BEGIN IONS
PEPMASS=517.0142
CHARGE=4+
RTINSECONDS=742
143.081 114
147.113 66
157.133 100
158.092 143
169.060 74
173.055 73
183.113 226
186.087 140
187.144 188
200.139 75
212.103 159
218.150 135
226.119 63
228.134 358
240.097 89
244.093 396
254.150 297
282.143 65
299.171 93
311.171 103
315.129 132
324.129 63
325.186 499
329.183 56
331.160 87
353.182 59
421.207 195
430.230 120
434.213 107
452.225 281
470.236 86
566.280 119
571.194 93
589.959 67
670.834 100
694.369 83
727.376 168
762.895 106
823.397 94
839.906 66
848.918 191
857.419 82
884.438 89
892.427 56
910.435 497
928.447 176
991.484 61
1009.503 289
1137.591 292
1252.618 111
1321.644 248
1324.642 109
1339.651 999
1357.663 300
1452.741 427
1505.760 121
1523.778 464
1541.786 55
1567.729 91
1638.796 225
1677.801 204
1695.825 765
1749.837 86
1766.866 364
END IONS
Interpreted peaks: no assignments
Leading candidate: no reliable match
Measured neutral mass: 2064.028 Da

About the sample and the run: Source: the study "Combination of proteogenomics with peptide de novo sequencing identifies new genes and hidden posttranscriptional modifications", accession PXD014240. Organism: Sordaria macrospora. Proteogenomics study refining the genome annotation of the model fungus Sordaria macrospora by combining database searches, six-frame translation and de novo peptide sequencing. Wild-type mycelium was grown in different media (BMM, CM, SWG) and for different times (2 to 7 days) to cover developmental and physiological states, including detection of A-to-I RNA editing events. Sample details: strain: R19027 (wild type); genotype: wild type; genome: PRJNA391581; material: mycelium; time: 7 days; medium: BMM liquid medium; method: trypsin digestion, pH 8. The proteins were cleaved with trypsin.